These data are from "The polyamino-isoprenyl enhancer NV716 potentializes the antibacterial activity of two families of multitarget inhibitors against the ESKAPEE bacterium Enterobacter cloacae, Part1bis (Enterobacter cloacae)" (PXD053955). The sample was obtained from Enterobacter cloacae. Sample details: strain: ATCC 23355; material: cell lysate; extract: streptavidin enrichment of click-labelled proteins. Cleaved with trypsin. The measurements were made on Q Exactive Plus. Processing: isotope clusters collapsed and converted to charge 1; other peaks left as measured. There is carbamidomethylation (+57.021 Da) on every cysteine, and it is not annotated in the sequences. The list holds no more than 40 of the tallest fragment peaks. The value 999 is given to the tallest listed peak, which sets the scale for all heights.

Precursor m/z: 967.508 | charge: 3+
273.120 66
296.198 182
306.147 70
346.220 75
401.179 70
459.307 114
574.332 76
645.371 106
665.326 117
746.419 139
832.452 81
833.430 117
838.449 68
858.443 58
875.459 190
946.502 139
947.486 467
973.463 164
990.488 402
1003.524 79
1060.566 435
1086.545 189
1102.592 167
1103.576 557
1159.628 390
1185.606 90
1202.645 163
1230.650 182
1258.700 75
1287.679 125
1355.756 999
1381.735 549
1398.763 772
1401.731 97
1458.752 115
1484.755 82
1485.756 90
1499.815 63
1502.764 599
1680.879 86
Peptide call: AAYSSGKPAIGVGAGNTPVVIDETADIK[Carbamyl]R - 90%
Molecular formula: C125H206N36O43
Calculated mass: 2899.5039 Da
Share of listed intensity explained: 73%
Cleavages seen: 20 of 28
Residues whose order the peaks leave open: A1-Y3, S4-K7, P8-A9, P18-V19, K28-R29
Ion assignments: 1398.763 [y(12)], 1502.764 [b(17)], 1103.576 [y(9)], 1381.735 [y(12)-NH3], 990.488 [y(8)], 1159.628 [b(13)], 875.459 [y(7)], 1086.545 [y(9)-NH3], 296.198 [internal PVV], 1230.650 [b(14)], 1102.592 [b(12)], 973.463 [y(8)-NH3], 1202.645 [y(10)], 746.419 [y(6)], 946.502 [b(10)], 1287.679 [b(15)], 665.326 [b(7)], 833.430 [b(9)], 459.307 [y(3)], 645.371 [y(5)], 1401.731 [b(16)], 1485.756 [b(17)-NH3], 1185.606 [y(10)-NH3], 1680.879 [b(19)-H2O], 1484.755 [b(17)-H2O], 1003.524 [b(11)], 574.332 [y(4)], 346.220 [y(2)], 306.147 [b(3)], 273.120 [internal GNT], 1499.815 [y(13)], 858.443 [y(7)-NH3]